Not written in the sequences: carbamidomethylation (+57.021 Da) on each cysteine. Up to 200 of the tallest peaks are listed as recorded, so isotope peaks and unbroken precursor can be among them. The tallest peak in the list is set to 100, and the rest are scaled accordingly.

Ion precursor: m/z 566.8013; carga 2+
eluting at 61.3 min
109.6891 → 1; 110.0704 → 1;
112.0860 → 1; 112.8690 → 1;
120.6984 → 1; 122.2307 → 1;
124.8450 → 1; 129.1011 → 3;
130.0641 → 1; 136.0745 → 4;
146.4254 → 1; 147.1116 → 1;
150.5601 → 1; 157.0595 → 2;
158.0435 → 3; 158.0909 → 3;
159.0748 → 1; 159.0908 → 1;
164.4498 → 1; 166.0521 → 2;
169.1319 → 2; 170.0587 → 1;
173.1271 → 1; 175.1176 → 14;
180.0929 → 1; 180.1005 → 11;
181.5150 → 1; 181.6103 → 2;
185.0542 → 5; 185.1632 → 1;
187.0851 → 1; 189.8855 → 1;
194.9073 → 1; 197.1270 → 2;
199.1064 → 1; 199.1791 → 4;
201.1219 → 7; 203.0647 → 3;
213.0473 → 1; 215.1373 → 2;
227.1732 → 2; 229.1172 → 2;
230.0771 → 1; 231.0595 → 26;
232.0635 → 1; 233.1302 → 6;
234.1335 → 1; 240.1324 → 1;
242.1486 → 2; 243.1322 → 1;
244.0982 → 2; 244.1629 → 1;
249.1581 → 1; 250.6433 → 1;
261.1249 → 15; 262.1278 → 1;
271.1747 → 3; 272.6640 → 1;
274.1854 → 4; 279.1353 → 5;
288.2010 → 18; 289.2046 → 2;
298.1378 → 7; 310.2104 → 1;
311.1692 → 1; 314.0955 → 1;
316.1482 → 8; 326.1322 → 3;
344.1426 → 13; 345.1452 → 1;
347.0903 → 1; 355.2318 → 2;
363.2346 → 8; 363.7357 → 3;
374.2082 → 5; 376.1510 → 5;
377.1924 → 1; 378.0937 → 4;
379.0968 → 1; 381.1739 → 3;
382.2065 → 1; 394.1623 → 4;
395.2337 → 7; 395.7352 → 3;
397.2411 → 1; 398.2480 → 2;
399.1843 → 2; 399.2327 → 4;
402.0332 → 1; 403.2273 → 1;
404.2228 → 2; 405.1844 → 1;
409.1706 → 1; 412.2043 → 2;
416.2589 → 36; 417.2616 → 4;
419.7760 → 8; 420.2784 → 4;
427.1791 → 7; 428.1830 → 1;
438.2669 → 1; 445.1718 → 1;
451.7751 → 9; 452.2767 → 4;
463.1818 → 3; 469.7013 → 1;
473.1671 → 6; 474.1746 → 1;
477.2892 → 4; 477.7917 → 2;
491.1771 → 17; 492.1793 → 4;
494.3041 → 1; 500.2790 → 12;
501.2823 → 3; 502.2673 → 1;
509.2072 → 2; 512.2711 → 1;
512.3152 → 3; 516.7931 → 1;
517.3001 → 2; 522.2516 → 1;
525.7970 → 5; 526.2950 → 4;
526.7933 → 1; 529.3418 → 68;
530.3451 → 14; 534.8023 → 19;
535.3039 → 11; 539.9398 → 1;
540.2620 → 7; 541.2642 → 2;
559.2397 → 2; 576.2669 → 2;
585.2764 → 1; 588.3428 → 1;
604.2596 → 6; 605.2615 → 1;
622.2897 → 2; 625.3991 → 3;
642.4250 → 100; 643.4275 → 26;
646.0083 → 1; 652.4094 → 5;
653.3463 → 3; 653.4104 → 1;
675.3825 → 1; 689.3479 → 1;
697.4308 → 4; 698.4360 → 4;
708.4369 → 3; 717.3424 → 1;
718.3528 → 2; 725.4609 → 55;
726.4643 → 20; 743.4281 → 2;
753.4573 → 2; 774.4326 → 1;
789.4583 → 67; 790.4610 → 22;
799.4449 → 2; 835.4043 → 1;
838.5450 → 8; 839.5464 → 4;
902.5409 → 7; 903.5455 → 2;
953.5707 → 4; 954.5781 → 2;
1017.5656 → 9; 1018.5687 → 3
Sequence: N(deam)DIM(ox)LLQLR
Conf.: secure
Formula: C48H85N13O16S; Theoretical neutral mass: 1131.5958 Da; Mass error: -6.8 ppm; Intensity explained: 81%; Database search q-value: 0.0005; Protein match: Cathepsin G (Ctsg, P28293); Protein's organism: Mus musculus; Observed mass: 1131.588 Da; Residues whose order the peaks leave open: none
Ions assigned: {"112.0860": "immonium R-NH3", "158.0909": "y1-NH3+", "175.1176": "y1+", "199.1791": "int LL-CO", "201.1219": "int DI-CO", "203.0647": "a2+", "213.0473": "b2-H2O+", "227.1732": "int LL", "229.1172": "int DI", "231.0595": "b2+", "232.0635": "b2+ iso1", "233.1302": "int IM(ox)-CO", "234.1335": "int IM(ox)-CO iso1", "242.1486": "int LQ", "261.1249": "int IM(ox)", "262.1278": "int IM(ox) iso1", "271.1747": "y2-NH3+", "288.2010": "y2+", "289.2046": "y2+ iso1", "316.1482": "a3+", "326.1322": "b3-H2O+", "344.1426": "b3+", "345.1452": "b3+ iso1", "355.2318": "int LLQ", "363.2346": "y6-CH4SO++", "363.7357": "y6-CH4SO++ iso1", "374.2082": "int IM(ox)L", "376.1510": "int DIM(ox)", "395.2337": "y6++", "395.7352": "y6++ iso1", "398.2480": "y3-H2O+", "399.2327": "y3-NH3+", "416.2589": "y3+", "417.2616": "y3+ iso1", "419.7760": "y7-CH4SO++", "420.2784": "y7-CH4SO++ iso1", "427.1791": "b4-CH4SO+", "428.1830": "b4-CH4SO+ iso1", "451.7751": "y7++", "452.2767": "y7++ iso1", "463.1818": "a4+", "473.1671": "b4-H2O+", "474.1746": "b4-H2O+ iso1", "491.1771": "b4+", "492.1793": "b4+ iso1", "500.2790": "y8-H2O++", "502.2673": "int M(ox)LLQ", "512.3152": "y4-NH3+", "529.3418": "y4+", "530.3451": "y4+ iso1", "534.8023": "parent-CH4SO++", "535.3039": "parent-CH4SO++ iso1", "540.2620": "b5-CH4SO+", "541.2642": "b5-CH4SO+ iso1", "576.2669": "a5+", "604.2596": "b5+", "605.2615": "b5+ iso1", "625.3991": "y5-NH3+", "642.4250": "y5+", "643.4275": "y5+ iso1", "653.3463": "b6-CH4SO+", "689.3479": "a6+", "717.3424": "b6+", "725.4609": "y6-CH4SO+", "726.4643": "y6-CH4SO+ iso1", "789.4583": "y6+", "790.4610": "y6+ iso1", "838.5450": "y7-CH4SO+", "839.5464": "y7-CH4SO+ iso1", "902.5409": "y7+", "903.5455": "y7+ iso1", "953.5707": "y8-CH4SO+", "954.5781": "y8-CH4SO+ iso1", "1017.5656": "y8+", "1018.5687": "y8+ iso1"}

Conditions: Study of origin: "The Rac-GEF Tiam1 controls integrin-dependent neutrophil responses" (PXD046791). The sample material stems from Mus musculus. Recorded for this sample: material: neutrophils; treatment: fMLP; bait GST-Rac1-G15A; extract: GST-Rac1-G15A pull-down, high-pH reversed-phase fractions. Proteolysis: trypsin. Data were collected with HCD fragmentation on Orbitrap Fusion Lumos.